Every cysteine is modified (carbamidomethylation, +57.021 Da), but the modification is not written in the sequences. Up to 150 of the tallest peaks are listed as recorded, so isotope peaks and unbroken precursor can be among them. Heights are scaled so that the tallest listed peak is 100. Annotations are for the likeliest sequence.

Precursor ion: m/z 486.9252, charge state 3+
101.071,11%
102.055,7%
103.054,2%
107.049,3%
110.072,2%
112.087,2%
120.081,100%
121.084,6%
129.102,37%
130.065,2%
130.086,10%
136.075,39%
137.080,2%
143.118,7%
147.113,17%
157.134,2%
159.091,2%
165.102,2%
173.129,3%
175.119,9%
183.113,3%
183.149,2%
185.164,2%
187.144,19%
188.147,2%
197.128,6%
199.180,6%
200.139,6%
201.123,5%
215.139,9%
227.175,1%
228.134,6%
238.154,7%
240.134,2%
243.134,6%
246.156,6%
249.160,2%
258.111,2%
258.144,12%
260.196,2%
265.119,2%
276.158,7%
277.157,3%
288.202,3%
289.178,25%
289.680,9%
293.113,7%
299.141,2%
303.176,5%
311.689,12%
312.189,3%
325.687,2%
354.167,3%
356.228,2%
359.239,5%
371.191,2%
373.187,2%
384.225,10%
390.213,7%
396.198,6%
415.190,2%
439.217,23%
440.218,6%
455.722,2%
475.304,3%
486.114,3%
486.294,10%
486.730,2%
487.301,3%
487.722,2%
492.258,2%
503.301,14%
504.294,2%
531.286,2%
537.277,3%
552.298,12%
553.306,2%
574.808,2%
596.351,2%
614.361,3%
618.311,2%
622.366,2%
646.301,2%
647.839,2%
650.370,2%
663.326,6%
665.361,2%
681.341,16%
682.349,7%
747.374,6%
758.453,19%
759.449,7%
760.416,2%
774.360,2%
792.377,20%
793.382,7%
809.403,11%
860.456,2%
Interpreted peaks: y(1) (147.113), y(2) (276.158), y(3) (439.217), y(4) (552.298), y(5) (681.341), y(6) (809.403), b(3) (390.213), b(4) (503.301), b(5) (650.370), b(5)^2 (325.687), y(1)-H2O (129.102), y(1)-NH3 (130.086), y(2)-H2O (258.144), y(5)-H2O (663.326), y(6)-NH3 (792.377), y(6)-H2O^2 (396.198), b(3)-NH3 (373.187), b(6)-H2O (760.416), b(10)-H2O^2 (647.839), a(4) (475.304), a(5) (622.366), internal NI-CO (200.139), internal EI-CO (215.139), internal NI (228.134), internal EI (243.134), internal YE-CO (265.119), internal YE (293.113), internal KNI (356.228), internal QEI (371.191), imm Q (101.071), imm E (102.055), imm F (120.081), imm Y (136.075), imm F M+1 (121.084), imm Y M+1 (137.080), y(3) M+1 (440.218), y(4) M+1 (553.306), y(5) M+1 (682.349), y(6)-NH3 M+1 (793.382)
Potential peptides:
#1 FKNIFQEIYEK - 99%
Explained intensity: 62%; Bonds covered: 8 of 10; Protein: Isocitrate dehydrogenase [NADP] (A0A7M7GAJ9); Location: 291-301

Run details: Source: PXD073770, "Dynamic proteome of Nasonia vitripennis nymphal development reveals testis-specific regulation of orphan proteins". The sample is from Nasonia vitripennis. The peptides result from digestion with trypsin. The instrument was Q Exactive HF.